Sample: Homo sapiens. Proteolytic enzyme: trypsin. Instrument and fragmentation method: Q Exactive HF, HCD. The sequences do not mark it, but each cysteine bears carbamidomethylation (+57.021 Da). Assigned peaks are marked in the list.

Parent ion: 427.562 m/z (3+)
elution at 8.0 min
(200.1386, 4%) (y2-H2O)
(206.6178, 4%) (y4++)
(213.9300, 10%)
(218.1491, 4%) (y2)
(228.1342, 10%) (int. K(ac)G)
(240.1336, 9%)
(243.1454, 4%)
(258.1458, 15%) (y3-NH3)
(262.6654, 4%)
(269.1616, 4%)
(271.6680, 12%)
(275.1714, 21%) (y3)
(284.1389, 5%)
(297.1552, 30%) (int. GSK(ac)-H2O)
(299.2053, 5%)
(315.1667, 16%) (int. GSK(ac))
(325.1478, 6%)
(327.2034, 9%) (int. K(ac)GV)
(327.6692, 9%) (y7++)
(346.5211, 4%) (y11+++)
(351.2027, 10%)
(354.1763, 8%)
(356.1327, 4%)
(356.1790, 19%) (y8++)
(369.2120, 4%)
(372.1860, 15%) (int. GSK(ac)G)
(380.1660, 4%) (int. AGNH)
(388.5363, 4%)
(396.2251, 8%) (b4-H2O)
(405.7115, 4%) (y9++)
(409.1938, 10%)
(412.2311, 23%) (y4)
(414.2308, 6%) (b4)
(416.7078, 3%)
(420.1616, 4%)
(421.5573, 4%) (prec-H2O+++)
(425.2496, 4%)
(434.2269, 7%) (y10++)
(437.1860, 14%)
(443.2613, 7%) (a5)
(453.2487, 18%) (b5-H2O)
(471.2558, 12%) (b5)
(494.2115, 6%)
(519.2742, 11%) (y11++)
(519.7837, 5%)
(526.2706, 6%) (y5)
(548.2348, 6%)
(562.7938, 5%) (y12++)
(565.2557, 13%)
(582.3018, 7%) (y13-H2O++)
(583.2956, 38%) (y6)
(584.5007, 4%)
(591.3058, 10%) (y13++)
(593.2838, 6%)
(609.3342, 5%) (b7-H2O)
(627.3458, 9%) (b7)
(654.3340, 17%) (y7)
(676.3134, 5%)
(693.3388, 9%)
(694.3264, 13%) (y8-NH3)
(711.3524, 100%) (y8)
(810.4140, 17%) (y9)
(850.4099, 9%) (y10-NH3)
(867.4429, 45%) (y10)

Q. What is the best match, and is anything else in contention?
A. VGSK(ac)GVGAGNHGAK (0.99)